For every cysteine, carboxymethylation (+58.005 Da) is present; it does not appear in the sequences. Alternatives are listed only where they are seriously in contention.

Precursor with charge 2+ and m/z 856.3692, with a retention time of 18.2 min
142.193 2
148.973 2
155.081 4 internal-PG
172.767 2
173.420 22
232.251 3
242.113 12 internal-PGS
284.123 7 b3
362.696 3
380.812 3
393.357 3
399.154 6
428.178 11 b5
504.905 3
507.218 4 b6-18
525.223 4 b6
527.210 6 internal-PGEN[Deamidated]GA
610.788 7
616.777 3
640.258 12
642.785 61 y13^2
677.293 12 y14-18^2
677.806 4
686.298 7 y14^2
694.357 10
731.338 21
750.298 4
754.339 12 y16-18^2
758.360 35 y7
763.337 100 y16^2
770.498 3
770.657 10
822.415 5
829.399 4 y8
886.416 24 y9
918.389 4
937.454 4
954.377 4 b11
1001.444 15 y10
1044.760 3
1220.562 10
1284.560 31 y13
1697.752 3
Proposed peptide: GEPGSPGEN[Deamidated]GAP[Oxidation]GQMGPR
Confidence: fair
Close rivals: GEPGSPGEN[Deamidated]GAPGQM[Oxidation]GPR (speculative)
Source protein: Collagen alpha-1(I) chain (COL1A1, P02452)
Residues: 287-304
Species: Homo sapiens
Observed mass: 1710.724 Da

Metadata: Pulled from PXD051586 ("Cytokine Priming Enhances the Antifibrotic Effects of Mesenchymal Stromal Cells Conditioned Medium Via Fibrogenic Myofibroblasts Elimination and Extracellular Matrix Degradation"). Sample species: Homo sapiens. Experimental condition: strain: adipose-derived mesenchymal stromal cells; material: conditioned medium; treatment: none (resting); extract: proteins retained on 3 kDa filter. The protease used was trypsin. Spectra were acquired on Orbitrap Fusion.